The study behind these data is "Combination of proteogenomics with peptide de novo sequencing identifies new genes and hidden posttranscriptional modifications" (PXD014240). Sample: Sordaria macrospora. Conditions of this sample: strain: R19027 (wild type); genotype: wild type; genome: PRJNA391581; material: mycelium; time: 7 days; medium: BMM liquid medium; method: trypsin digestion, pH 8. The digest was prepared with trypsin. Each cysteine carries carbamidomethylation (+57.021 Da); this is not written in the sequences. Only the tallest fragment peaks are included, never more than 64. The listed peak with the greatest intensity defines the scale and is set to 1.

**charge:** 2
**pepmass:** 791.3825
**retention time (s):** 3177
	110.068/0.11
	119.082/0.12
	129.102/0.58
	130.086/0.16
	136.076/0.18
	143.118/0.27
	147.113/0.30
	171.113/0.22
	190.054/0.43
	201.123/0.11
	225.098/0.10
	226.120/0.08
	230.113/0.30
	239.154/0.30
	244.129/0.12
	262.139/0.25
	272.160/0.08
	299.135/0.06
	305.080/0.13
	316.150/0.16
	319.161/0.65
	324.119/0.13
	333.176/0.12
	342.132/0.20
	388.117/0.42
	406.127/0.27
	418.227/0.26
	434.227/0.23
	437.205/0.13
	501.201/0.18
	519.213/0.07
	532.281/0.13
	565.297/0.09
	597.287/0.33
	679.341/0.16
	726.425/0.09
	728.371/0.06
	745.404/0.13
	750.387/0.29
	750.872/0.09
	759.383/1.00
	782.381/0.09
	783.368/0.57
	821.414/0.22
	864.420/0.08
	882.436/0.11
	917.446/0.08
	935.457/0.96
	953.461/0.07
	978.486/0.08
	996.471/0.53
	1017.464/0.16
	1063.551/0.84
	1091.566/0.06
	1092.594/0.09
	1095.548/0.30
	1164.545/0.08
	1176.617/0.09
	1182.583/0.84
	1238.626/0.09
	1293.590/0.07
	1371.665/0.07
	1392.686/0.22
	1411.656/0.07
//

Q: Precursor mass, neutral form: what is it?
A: Take the m/z, subtract 1.00728, multiply what remains by 2, and you get 1580.750 Da.

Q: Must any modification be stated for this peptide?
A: Yes - acetylation on the N-terminus and oxidation on M1.

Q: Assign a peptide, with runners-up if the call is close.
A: (ac)-M(ox)DTIKNAANFVGDK
Assignment confidence: high, 99%

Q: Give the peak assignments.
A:
m/z 129.102: y1-H2O
m/z 130.086: y1-NH3
m/z 147.113: y1
m/z 190.054: b1
m/z 244.129: y2-H2O
m/z 262.139: y2
m/z 305.080: b2
m/z 319.161: y3
m/z 342.132: b3-CH4SO
m/z 388.117: b3-H2O
m/z 406.127: b3
m/z 418.227: y4
m/z 501.201: b4-H2O
m/z 519.213: b4
m/z 532.281: y10++
m/z 565.297: y5
m/z 679.341: y6
m/z 759.383: parent-CH4SO++
m/z 782.381: parent-H2O++
m/z 821.414: y8
m/z 917.446: y9-H2O
m/z 935.457: y9
m/z 953.461: b9-CH4SO
m/z 1017.464: b9
m/z 1063.551: y10
m/z 1164.545: b10
Probable co-eluting peptide: GITQSVNVWYTADK, charge 2, m/z 791.40; its peaks: b2 171.113, b3 272.160, y3 333.176, y4 434.227, y5 597.287, y6 783.368, y7 882.436, y8 996.471, y9 1095.548, y10 1182.583